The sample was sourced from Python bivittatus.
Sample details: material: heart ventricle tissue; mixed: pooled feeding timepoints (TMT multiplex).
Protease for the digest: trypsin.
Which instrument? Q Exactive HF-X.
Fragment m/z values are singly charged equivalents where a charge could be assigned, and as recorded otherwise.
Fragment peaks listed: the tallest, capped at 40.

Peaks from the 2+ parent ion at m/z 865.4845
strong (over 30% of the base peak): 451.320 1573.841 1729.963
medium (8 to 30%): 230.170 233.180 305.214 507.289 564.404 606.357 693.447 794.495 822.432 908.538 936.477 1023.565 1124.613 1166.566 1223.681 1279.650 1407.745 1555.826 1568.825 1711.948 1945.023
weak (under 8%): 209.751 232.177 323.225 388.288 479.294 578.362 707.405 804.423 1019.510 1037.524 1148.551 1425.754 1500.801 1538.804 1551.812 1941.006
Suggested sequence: (tmtpro)-W(ox)VTDNTEIK(tmtpro), probability 90%
Mods: a TMTpro tag on the N-terminus, oxidation on W1 and a TMTpro tag on K9
Elemental formula: C65[13C]14H126N14[15N]4O24
Monoisotopic mass: 1728.9543 Da
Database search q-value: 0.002
From protein: Titin (TTN, A0A9F5I8Y1)
Species: Python bivittatus
Precursor neutral mass: 1728.954 Da
Order not shown by the fragments: none
Matched peaks: y1 +K(tmtpro) 451.32; y2 +I 564.40; y3 +E 693.45; y4 +T 794.50; y5 +N 908.54; y6 +D 1023.57; y7 +T 1124.61; y8 +V 1223.68; b1 +(tmtpro)-W(ox) 507.29; b2 +V 606.36; b3 +T 707.41; b4 +D 822.43; b5 +N 936.48; b6 +T 1037.52; b7 +E 1166.57; b8 +I 1279.65; b4-H2O 804.42; b6-H2O 1019.51; b7-H2O 1148.55; a1 479.29; a2 578.36; precursor 1729.96; intact tag 305.21